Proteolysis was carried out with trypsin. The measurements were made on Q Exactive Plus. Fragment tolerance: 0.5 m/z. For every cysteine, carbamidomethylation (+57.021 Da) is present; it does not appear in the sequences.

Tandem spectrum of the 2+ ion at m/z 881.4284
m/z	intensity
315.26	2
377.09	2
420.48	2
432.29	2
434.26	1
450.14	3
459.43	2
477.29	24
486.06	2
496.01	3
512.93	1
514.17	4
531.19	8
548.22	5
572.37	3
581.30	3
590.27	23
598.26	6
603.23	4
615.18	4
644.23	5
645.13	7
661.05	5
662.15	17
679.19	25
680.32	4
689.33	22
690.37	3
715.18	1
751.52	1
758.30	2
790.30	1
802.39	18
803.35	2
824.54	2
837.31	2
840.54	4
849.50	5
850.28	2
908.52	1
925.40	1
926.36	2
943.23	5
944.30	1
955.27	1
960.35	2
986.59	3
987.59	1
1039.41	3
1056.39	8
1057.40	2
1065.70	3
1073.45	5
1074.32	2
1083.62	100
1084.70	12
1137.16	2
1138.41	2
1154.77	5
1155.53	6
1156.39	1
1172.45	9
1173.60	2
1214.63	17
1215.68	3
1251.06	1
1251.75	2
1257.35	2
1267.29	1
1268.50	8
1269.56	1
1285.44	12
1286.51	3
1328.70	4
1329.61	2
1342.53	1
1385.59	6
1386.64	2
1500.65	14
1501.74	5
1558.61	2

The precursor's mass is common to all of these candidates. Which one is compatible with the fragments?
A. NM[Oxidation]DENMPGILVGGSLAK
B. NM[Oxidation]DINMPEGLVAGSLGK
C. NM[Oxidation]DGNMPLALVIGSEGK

Result: C, NM[Oxidation]DGNMPLALVIGSEGK. Matched fragment ions of the b and y series: 5 for A, 6 for B and 22 for C.

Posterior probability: 99%
Ion assignments:
mz,ion
377.09,b3
477.29,y5
531.19,b5-NH3
548.22,b5
590.27,y6
662.15,b6-NH3
679.19,b6
680.32,b6 isotope
689.33,y7
690.37,y7 isotope
758.30,b7-H2O
802.39,y8
803.35,y8 isotope
943.23,b9-NH3
944.30,b9-NH3 isotope
960.35,b9
986.59,y10
987.59,y10 isotope
1056.39,b10-NH3
1057.40,b10-NH3 isotope
1065.70,y11-H2O
1073.45,b10
1074.32,b10 isotope
1083.62,y11
1084.70,y11 isotope
1155.53,b11-NH3
1156.39,b11-NH3 isotope
1172.45,b11
1173.60,b11 isotope
1214.63,y12
1215.68,y12 isotope
1268.50,b12-NH3
1269.56,b12-NH3 isotope
1285.44,b12
1286.51,b12 isotope
1328.70,y13
1329.61,y13 isotope
1500.65,y15
1501.74,y15 isotope